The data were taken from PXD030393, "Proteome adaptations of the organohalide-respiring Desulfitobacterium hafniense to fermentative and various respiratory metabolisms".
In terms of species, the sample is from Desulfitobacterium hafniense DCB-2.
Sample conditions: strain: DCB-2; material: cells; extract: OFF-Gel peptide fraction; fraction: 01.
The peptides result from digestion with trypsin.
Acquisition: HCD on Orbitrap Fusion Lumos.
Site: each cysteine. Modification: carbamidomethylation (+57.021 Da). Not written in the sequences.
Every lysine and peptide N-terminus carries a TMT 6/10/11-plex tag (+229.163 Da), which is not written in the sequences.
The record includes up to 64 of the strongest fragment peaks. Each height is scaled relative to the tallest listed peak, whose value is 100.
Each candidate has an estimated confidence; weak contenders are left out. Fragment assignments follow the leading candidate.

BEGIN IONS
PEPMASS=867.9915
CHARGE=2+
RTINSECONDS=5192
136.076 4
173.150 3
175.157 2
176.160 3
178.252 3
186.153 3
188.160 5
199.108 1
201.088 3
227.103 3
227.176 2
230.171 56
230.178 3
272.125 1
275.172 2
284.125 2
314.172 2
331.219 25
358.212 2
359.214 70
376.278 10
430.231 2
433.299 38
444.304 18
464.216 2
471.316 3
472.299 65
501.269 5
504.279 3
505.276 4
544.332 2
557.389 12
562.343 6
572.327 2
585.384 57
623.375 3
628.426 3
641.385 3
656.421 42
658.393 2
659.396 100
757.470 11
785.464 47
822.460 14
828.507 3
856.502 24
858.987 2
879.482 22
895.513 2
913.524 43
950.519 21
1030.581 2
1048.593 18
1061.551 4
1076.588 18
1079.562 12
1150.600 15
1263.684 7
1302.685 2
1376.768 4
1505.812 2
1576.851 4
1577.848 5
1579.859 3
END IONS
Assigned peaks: y1 (376.278), y2 (433.299), y3 (562.343), y4 (659.396), y5 (822.460), y6 (879.482), y7 (950.519), y8 (1079.562), y9 (1150.600), y10 (1263.684), y11 (1376.768), b1 (359.214), b2 (472.299), b3 (585.384), b4 (656.421), b5 (785.464), b6 (856.502), b7 (913.524), b8 (1076.588), b10 (1302.685), y3-18 (544.332), y4-18 (641.385), y8-18 (1061.551), b7-18 (895.513), a1 (331.219), a2 (444.304), a3 (557.389), a4 (628.426), a5 (757.470), a6 (828.507), a8 (1048.593), parent-18(2+) (858.987), int PE-28 (199.108), int AE (201.088), int PE (227.103), int LL (227.176), int AEA (272.125), int PEG (284.125), int LAE (314.172), imm. Y (136.076), intact tag (230.171)
What it could be:
1) ELLAEAGYPEGK [99%]
Modified residues: only the fixed ones; Calculated mass: 1733.9605 Da; Precursor mass error: +4.6 ppm; Bond coverage: 11 of 11; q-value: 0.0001; Taxon: Desulfitobacterium hafniense; Residues the ladder does not order: none